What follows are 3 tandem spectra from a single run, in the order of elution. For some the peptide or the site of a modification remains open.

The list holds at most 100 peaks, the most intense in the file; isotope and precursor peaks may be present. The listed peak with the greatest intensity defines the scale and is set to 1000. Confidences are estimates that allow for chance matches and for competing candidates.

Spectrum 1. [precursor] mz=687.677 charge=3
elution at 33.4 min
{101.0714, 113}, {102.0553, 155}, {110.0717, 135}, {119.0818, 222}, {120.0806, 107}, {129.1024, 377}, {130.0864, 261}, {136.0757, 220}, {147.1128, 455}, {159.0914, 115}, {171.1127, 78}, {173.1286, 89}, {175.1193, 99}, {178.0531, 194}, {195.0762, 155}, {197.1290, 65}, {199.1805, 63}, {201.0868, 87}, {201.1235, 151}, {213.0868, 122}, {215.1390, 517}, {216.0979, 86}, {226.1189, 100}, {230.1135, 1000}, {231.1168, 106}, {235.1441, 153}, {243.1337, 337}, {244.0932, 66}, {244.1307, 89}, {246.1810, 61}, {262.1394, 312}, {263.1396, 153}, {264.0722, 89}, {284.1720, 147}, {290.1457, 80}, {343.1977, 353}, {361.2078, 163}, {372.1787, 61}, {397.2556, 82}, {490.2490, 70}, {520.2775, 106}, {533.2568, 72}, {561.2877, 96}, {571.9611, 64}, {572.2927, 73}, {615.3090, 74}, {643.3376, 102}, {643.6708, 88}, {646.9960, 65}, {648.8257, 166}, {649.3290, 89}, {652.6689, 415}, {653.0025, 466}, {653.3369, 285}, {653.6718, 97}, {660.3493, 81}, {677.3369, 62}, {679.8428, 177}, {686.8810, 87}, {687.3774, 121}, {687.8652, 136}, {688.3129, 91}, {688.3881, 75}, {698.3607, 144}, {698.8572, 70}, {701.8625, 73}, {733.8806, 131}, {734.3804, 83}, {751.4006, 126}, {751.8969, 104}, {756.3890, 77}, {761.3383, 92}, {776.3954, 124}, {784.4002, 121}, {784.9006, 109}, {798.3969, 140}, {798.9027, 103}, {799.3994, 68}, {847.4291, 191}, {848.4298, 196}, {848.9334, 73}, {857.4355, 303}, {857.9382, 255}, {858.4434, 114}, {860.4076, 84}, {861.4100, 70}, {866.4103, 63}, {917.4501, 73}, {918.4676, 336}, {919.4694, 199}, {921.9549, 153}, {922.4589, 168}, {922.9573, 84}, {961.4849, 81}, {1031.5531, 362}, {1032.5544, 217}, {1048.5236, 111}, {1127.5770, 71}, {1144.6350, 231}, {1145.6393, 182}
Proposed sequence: LEEM(+57.02)VTRLDQEVAEVDK - low; alternatively (+57.02)-LEEMVTRLDQEVAEVDK - very low; alternatively LEE(+57.02)MVTRLDQEVAEVDK - very low
The fragments leave the site open.
Explained peaks, assuming the first:
215.1390,a2
147.1128,y1
129.1024,y1-H2O
343.1977,y3-H2O
243.1337,b2
262.1394,y2
130.0864,y1-NH3
361.2078,y3
102.0553,immonium E
751.4006,y13^2
101.0714,immonium Q
751.8969,y13^2 M+1
561.2877,y5
244.1307,y2-H2O
660.3493,y6
701.8625,y12^2
917.4501,y8
490.2490,y4
372.1787,b3

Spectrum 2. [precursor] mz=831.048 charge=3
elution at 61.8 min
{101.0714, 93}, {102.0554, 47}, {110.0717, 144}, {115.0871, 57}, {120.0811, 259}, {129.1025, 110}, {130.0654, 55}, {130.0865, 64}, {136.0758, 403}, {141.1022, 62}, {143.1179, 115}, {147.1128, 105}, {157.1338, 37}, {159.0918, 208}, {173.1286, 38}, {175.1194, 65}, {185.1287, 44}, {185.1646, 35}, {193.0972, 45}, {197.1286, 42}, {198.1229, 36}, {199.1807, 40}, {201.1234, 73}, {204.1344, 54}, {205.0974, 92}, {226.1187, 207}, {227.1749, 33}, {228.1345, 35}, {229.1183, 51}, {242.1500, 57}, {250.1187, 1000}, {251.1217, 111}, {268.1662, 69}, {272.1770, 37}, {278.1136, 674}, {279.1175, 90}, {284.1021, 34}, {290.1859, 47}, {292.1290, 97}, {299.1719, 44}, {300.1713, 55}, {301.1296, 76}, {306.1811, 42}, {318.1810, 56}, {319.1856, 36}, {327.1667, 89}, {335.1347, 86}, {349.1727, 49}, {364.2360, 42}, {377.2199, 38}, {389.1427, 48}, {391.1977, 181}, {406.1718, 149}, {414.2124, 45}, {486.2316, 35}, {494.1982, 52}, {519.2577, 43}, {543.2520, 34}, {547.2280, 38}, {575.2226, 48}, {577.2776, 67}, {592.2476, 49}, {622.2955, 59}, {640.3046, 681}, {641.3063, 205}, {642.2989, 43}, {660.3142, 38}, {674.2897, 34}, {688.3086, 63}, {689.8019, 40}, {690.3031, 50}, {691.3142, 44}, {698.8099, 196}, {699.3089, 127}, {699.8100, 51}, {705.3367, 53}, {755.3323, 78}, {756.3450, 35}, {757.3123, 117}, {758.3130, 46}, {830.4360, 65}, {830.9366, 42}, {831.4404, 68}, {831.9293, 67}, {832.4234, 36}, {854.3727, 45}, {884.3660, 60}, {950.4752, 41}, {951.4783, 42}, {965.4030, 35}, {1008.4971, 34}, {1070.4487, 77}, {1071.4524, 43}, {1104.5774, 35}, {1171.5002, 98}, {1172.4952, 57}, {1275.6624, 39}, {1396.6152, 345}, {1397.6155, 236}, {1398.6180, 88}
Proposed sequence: (+57.02)-GYIWNYGAIPQTWEDPGHSDK - medium
Explained peaks:
250.1187,a2
640.3046,y6
278.1136,b2
136.0758,immonium Y
1396.6152,y12
1397.6155,y12 M+1
159.0918,immonium W
226.1187,internal-PQ
641.3063,y6 M+1
698.8099,y12^2
391.1977,b3
406.1718,internal-NYGA
110.0717,immonium H
699.3089,y12^2 M+1
757.3123,internal-PQTWED
251.1217,a2 M+1
129.1025,y1-H2O
147.1128,y1
1171.5002,y10
292.1290,internal-YGA
101.0714,immonium Q
279.1175,b2 M+1
327.1667,internal-PQT
1398.6180,y12 M+2
335.1347,internal-NYG
755.3323,y7
1070.4487,y9
301.1296,internal-WN
577.2776,b4
130.0865,y1-NH3
622.2955,y6-H2O
242.1500,internal-GAI
1172.4952,y10 M+1
300.1713,internal-IW
494.1982,internal-PGHSD
699.8100,y12^2 M+2
690.3031,y12-NH3^2
349.1727,y3
102.0554,immonium E
758.3130,internal-PQTWED M+1
414.2124,internal-IWN
185.1287,internal-AI
1071.4524,y9 M+1
689.8019,y12-H2O^2
157.1338,internal-AI-CO
272.1770,internal-IW-CO
198.1229,internal-PQ-CO
486.2316,y4
543.2520,y5
674.2897,b5-NH3

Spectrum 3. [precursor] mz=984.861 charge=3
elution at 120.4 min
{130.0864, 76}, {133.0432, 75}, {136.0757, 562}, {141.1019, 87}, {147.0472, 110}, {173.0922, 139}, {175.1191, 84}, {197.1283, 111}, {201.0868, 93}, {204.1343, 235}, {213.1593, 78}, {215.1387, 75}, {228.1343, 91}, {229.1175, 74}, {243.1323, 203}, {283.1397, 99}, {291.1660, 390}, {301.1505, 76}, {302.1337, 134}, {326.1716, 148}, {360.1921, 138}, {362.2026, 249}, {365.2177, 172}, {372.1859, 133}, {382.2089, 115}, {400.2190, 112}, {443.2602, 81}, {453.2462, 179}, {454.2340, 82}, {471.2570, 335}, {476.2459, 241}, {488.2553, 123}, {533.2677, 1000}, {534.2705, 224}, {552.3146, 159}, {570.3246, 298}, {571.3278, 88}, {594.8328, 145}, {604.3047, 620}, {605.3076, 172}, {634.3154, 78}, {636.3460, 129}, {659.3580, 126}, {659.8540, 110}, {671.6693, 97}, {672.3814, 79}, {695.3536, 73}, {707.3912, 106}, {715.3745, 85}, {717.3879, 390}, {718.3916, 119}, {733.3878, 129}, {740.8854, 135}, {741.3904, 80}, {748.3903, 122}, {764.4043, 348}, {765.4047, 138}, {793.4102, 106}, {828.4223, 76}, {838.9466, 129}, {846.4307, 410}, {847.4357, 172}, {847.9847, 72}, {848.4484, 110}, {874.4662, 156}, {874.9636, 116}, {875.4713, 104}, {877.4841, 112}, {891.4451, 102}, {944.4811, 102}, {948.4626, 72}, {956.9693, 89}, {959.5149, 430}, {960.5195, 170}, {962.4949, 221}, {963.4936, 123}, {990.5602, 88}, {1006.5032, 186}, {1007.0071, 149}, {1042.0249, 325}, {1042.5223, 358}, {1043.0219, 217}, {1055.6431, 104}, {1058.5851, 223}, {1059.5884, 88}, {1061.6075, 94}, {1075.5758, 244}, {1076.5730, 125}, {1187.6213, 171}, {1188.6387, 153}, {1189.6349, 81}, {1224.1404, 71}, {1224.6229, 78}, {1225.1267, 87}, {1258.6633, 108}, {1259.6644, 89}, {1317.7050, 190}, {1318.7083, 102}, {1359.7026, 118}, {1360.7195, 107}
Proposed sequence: no peptide assigned

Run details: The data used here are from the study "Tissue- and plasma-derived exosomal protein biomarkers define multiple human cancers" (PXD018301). The study covers Homo sapiens and Mus musculus. The study profiles the proteome of exosomes and exomeres from cancer cell lines, tissue explants, plasma and other bodily fluids to find pan-exosome markers and cancer-specific exosomal protein biomarkers. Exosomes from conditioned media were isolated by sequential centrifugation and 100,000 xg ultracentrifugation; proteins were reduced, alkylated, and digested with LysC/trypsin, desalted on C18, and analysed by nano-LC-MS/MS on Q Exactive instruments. Sample conditions: strain: 4T1 (breast cancer cell line); material: exosomes from cell culture supernatant; extract: sequential ultracentrifugation, tryptic digest. Enzyme: trypsin. Peptides were fragmented with HCD.